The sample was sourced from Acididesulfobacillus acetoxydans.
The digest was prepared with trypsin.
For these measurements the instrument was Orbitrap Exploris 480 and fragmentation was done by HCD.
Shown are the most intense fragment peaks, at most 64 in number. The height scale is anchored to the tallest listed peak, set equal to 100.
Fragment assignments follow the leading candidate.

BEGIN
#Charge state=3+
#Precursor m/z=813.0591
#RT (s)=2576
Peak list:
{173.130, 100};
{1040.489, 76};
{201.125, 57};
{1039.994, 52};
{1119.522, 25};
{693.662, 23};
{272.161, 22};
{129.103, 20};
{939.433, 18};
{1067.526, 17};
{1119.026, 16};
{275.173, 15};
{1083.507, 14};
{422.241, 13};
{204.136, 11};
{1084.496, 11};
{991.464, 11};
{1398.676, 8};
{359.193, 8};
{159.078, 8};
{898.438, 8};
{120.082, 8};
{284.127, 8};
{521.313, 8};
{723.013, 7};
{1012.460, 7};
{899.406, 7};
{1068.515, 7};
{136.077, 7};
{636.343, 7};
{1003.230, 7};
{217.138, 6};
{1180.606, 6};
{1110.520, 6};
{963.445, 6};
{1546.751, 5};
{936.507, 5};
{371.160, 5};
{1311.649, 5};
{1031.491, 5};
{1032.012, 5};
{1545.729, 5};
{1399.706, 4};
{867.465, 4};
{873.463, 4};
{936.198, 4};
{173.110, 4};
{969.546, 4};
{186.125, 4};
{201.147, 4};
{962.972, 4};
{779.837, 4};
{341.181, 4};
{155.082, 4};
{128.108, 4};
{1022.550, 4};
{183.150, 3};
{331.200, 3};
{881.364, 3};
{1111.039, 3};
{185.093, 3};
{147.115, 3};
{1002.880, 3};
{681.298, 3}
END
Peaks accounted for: 147.115: y1 +K | 204.136: y2 +G | 275.173: y3 +A | 422.241: y4 +F | 521.313: y5 +V | 636.343: y6 +D | 939.433: y9 +GMD | 1067.526: y10 +K | 1180.606: y11 +I | 1311.649: y12 +M | 1398.676: y13 +S | 1545.729: y14 +F | 898.438: y16++ +SY | 991.464: y18++ +GE | 1039.994: y19++ +P | 1083.507: y20++ +S | 1119.026: y21++ +A | 201.125: b2 +SI | 272.161: b3 +A | 359.193: b4 +S | 129.103: y1-H2O | 186.125: y2-H2O | 1031.491: y19-NH3++ | 1110.520: y21-NH3++ | 341.181: b4-H2O | 173.130: a2 | 331.200: a4 | 155.082: int. PG | 159.078: int. AS | 185.093: int. SP | 284.127: int. PGE | 371.160: int. SPGE | 120.082: immonium F | 136.077: immonium Y | 1040.489: y19++ M+1 | 1119.522: y21++ M+1
Suggested sequence: SIASPGESYFSMIKGMDDVFAGK
Estimated probability: 99%
Chemical formula: C108H165N25O35S2 | Calculated mass: 2436.1341 Da | Precursor error: +8.7 ppm | Backbone bonds with an ion: 17 of 22 | From protein: Heme-binding protein A (DEACI_2838, A0A8S0Y3K4) | Precursor neutral mass: 2436.155 Da | Stretches of unproven order: S1-I2, G6-E7, S8-Y9, G15-D17